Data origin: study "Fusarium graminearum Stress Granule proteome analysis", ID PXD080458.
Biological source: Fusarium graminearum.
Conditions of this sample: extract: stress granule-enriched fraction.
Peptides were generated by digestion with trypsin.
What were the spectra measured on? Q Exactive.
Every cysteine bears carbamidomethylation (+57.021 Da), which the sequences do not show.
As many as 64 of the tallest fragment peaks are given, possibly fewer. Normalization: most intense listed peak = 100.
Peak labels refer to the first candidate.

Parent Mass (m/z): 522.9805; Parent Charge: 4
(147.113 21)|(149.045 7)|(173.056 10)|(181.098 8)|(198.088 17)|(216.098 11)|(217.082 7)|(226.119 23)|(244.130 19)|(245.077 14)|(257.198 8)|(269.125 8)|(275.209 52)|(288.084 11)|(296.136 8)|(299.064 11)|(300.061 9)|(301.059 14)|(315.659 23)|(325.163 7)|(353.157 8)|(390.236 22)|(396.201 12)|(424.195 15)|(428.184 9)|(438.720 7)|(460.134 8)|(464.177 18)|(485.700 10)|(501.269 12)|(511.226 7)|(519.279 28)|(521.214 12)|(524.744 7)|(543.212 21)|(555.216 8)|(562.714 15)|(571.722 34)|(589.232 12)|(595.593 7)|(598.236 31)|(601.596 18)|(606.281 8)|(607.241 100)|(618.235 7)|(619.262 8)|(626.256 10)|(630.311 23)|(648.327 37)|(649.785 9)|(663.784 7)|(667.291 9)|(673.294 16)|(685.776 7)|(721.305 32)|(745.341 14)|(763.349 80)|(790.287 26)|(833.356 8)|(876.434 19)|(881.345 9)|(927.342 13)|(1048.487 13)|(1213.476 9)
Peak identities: y1 = 147.11; y2 = 275.21; y3 = 390.24; y4 = 519.28; y5 = 648.33; y6 = 763.35; y7 = 876.43; y7^2 = 438.72; y9 = 1048.49; y9^2 = 524.74; y15^2 = 833.36; y16^3 = 601.60; y19^3 = 673.29; b3 = 216.10; b5 = 424.20; b6 = 511.23; b7 = 626.26; b11^2 = 521.21; b13 = 1213.48; b13^2 = 607.24; b14^2 = 663.78; y2-18 = 257.20; y4-18 = 501.27; y5-18 = 630.31; y5-18^2 = 315.66; y6-18 = 745.34; b3-18 = 198.09; b4-18 = 269.13; b13-18^2 = 598.24; a5 = 396.20; DG internal = 173.06; DE-28 internal = 217.08; DK internal = 244.13; DE internal = 245.08; DGD internal = 288.08; SAH internal = 296.14; GSAH internal = 353.16
Candidates, best first:
1. AGSAHSDKDGDGDIDEEDKK [99%]
Modified residues: none
Molecular formula: C82H129N25O39
Calculated mass: 2087.8879 Da
Mass error: +2.4 ppm
Explained intensity: 68%
Source protein: Glutaredoxin domain-containing protein (FUG_LOCUS257710, A0A2H3FW35)
Residues: 68-87
Organism: Gibberella zeae